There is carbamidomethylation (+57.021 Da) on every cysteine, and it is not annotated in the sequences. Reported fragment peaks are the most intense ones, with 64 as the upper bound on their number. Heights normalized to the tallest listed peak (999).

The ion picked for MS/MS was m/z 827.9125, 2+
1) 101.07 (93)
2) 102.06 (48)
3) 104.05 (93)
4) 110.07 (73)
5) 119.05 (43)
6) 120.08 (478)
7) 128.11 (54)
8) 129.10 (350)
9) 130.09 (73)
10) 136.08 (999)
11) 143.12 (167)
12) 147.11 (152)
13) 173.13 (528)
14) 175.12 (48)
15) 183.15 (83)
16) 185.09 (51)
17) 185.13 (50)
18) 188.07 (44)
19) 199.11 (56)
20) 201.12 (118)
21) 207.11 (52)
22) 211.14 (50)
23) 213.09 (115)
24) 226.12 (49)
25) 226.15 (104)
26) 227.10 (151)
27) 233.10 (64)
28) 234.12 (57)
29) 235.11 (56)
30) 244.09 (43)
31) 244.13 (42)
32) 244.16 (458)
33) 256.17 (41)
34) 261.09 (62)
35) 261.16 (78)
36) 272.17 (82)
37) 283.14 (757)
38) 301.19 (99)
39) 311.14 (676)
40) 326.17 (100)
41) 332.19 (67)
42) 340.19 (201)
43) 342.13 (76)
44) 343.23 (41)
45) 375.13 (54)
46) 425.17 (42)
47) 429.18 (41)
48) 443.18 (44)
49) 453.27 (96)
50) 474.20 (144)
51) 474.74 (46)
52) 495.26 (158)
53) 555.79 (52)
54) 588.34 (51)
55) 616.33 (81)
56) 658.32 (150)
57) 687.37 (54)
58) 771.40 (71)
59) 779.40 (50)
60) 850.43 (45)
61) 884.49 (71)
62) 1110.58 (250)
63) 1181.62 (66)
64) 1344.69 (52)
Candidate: YFYAPELLYYANK (0.99)
PTMs: none
Precursor error: +1.5 ppm
Bond coverage: 10 of 12
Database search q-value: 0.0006
From protein: Albumin (ALB, P02769)
Protein positions: 171-183
Species: Bos taurus
Residues whose order the peaks leave open: Y1-F2, P5-E6
Interpreted peaks: [(136.08, "immonium Y"), (283.14, "a2"), (311.14, "b2"), (120.08, "immonium F"), (129.10, "y1-H2O"), (1110.58, "y9"), (340.19, "internal PEL"), (495.26, "y4"), (147.11, "y1"), (227.10, "internal PE"), (658.32, "y5"), (474.20, "b3"), (453.27, "internal PELL"), (616.33, "internal PELLY"), (261.16, "y2"), (130.09, "y1-NH3"), (884.49, "y7"), (771.40, "y6"), (332.19, "y3"), (1181.62, "y10"), (235.11, "internal YA"), (199.11, "internal PE-CO"), (555.79, "y9++"), (207.11, "internal YA-CO"), (1344.69, "y11"), (779.40, "internal PELLYY"), (102.06, "immonium E"), (244.13, "y2-NH3")]

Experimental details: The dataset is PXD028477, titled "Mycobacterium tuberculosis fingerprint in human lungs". Organisms in this study: Homo sapiens and Mycobacterium tuberculosis H37Rv. Proof-of-concept study testing whether pulmonary tuberculosis can be diagnosed from exhaled breath condensate (EBC) by detecting Mycobacterium tuberculosis lipids, lipoarabinomannan and proteins. Label-free proteomics compared individual EBCs from smear-positive adult TB patients and culture- or smear-positive children with healthy adults, healthy children and adults with bacterial pneumonia, and followed some children during anti-TB treatment. Conditions of this sample: material: exhaled breath condensate; extract: total protein, trypsin digest. The proteins had been digested by trypsin. The spectra were recorded on Q Exactive HF-X.